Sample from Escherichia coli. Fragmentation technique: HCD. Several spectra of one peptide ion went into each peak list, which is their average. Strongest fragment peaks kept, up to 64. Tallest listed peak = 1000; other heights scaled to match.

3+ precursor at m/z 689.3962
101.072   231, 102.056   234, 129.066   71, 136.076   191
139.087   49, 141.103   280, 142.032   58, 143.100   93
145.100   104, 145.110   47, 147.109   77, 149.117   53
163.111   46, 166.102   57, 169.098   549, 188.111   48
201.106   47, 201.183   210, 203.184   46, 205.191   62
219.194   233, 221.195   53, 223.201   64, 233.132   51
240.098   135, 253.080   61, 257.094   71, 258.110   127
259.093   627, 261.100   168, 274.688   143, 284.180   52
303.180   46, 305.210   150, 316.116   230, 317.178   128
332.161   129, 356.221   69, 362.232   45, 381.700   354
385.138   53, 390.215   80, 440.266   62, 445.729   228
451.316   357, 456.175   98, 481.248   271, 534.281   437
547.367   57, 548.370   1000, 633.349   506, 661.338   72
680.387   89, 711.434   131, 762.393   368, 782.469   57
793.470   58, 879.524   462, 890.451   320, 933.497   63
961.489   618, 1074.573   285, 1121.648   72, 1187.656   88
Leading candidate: [iTRAQ8plex]-GGDVEQALLPAYPK[iTRAQ8plex] - 99%
Chemical formula: C80[13C]14H152N22[15N]2O27 | Monoisotopic mass: 2065.1669 Da | Intensity explained: 62% | Cleavages seen: 12 of 13 | From protein: Membrane protein insertase YidC (yidC, P25714) | Position in protein: 76-89 | Organism: Escherichia coli
Peak identities: 548.37 -> y2, 961.49 -> b7, 169.10 -> int(PA), 633.35 -> b4, 879.52 -> y5, 534.28 -> b3, 762.39 -> b5, 451.32 -> y1, 890.45 -> b6, 1074.57 -> b8, 141.10 -> int(PA-CO), 102.06 -> imm E, 101.07 -> imm Q, 136.08 -> imm Y, 305.21 -> intact tag, 274.69 -> y2++, 240.10 -> int(EQ-H2O), 711.43 -> y3, 332.16 -> int(PAY), 258.11 -> int(EQ), 1187.66 -> b9, 356.22 -> y3++, 933.50 -> a7, 440.27 -> y5++, 782.47 -> y4, 362.23 -> b1